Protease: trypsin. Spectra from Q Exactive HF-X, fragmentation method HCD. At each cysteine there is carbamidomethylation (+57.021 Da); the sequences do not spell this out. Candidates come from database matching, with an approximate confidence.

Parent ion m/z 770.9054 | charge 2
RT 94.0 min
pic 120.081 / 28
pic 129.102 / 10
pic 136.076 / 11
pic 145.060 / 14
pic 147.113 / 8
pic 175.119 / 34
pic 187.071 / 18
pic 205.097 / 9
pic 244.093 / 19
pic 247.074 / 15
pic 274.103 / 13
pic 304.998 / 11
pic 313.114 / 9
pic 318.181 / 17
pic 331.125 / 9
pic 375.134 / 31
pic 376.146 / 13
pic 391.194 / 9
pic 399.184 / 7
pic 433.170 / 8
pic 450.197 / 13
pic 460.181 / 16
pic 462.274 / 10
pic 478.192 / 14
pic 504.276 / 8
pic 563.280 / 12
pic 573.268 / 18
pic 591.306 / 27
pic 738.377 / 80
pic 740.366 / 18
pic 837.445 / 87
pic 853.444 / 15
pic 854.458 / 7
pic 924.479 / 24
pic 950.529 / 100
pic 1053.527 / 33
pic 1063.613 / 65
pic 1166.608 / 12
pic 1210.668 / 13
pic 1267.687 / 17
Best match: SGEGFLLVFSLTDR [99%]
Modified residues: none
Chemical formula: C70H109N17O22
Theoretical neutral mass: 1539.7933 Da
Intensity explained: 69%
Bond coverage: 11 of 13
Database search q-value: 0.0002
Observed mass: 1539.796 Da
Stretches of unproven order: S1-G2, T12-D13
Peak assignments:
| m/z | ion |
|---|---|
| 175.119 | y1 |
| 391.194 | y3 |
| 504.276 | y4 |
| 591.306 | y5 |
| 738.377 | y6 |
| 837.445 | y7 |
| 950.529 | y8 |
| 1063.613 | y9 |
| 145.060 | b2 |
| 274.103 | b3 |
| 331.125 | b4 |
| 478.192 | b5 |
| 313.114 | b4-H2O |
| 460.181 | b5-H2O |
| 573.268 | b6-H2O |
| 450.197 | a5 |
| 187.071 | int GE |
| 205.097 | int GF |
| 244.093 | int GEG |
| 318.181 | int GFL |
| 120.081 | imm(F) |